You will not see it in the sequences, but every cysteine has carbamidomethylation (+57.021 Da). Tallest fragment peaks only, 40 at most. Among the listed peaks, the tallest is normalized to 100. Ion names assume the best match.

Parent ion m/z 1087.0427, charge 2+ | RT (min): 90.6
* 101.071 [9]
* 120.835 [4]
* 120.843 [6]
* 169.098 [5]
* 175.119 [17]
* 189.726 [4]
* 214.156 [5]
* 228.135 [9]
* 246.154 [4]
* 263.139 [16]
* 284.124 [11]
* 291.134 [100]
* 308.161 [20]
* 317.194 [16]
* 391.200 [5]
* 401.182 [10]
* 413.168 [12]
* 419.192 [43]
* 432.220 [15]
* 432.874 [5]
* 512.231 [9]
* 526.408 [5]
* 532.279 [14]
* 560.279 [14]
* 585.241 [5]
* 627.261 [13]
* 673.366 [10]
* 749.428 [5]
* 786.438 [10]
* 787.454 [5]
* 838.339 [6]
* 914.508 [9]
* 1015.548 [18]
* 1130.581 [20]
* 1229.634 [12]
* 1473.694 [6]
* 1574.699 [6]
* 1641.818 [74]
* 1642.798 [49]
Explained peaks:
* 175.119 = y1 +R
* 246.154 = y2 +A
* 317.194 = y3 +A
* 432.220 = y4 +D
* 560.279 = y5 +Q
* 673.366 = y6 +L
* 786.438 = y7 +L
* 914.508 = y8 +Q
* 1015.548 = y9 +T
* 1130.581 = y10 +D
* 1229.634 = y11 +V
* 1473.694 = y13 +DE
* 1641.818 = y15 +PA
* 291.134 = b2 +[+27.9949]-YV
* 419.192 = b3 +Q
* 532.279 = b4 +L
* 401.182 = b3-H2O
* 263.139 = a2
* 391.200 = a3
* 169.098 = internal PA
* 228.135 = internal VQ
* 284.124 = internal PAD
* 413.168 = internal PADE
* 627.261 = internal PADEVD
* 101.071 = Imm-Q
Top candidate: [+27.9949]-YVQLPADEVDTQLLQDAAR (fairly confident)
PTMs: formylation on the N-terminus
Molecular formula: C94H149N25O34
Cleavages seen: 15 of 18
Source protein: U6 snRNA-associated Sm-like protein LSm2 (LSM2, Q9Y333)
Neutral mass: 2172.071 Da

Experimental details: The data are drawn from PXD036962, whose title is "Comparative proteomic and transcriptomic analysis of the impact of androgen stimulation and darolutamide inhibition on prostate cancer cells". Organism(s): Homo sapiens. Androgen-sensitive VCaP prostate cancer cells were stimulated with the synthetic androgen R1881 and treated with the AR antagonist darolutamide, and profiled by label-free proteomics at two time points. The study compares protein responses with transcript responses to androgen stimulation and AR inhibition. Recorded for this sample: strain: VCaP; material: prostate cancer cell line. The enzyme used for digestion was trypsin. Acquisition details: instrument Q Exactive Plus, fragmentation HCD.